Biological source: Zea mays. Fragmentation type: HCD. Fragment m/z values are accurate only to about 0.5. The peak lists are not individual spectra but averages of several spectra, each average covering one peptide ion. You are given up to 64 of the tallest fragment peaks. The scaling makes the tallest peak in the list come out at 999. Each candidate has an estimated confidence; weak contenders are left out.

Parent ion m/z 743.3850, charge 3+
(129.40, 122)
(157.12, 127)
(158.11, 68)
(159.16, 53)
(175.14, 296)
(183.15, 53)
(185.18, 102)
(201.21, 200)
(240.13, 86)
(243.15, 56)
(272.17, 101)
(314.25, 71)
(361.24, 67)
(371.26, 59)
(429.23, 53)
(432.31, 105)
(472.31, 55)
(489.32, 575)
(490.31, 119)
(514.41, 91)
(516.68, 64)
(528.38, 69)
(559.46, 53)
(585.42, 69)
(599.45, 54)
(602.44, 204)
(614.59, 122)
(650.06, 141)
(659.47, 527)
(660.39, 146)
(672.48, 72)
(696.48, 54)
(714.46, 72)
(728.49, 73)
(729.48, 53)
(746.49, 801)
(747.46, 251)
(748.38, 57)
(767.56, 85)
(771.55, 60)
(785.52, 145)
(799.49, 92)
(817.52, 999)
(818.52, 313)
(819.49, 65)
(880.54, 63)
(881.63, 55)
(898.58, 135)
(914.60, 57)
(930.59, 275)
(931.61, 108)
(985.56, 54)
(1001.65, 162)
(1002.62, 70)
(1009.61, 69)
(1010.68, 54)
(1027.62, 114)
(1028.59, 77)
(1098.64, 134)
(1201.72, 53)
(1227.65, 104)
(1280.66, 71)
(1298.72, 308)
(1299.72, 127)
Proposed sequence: EKLDLDALEAEAIASGLGAADR (99%)
Modifications: none
Elemental formula: C94H158N26O36
Calculated mass: 2227.1332 Da
Bond coverage: 16 of 21
Assignments:
mz,ion
175.14,y_1
361.24,y_3
432.31,y_4
489.32,y_5
602.44,y_6
659.47,y_7
746.49,y_8
817.52,y_9
930.59,y_10
1001.65,y_11
1201.72,y_13
371.26,b_3
599.45,b_5
714.46,b_6
898.58,b_8
514.41,b_9^2+
1098.64,b_10
1227.65,b_11
614.59,b_11^2+
1298.72,b_12
650.06,b_12^2+
157.12,y_1-H2O
272.17,y_2-H2O
472.31,y_5-NH3
585.42,y_6-NH3
728.49,y_8-H2O
799.49,y_9-H2O
240.13,b_2-H2O
696.48,b_6-H2O
767.56,b_7-H2O
880.54,b_8-H2O
1009.61,b_9-H2O
1280.66,b_12-H2O
785.52,b_7 or b_15^2+
1027.62,b_9 or b_21^2+
490.31,y_5 iso1
660.39,y_7 iso1
747.46,y_8 iso1
818.52,y_9 iso1
931.61,y_10 iso1
1002.62,y_11 iso1
1299.72,b_12 iso1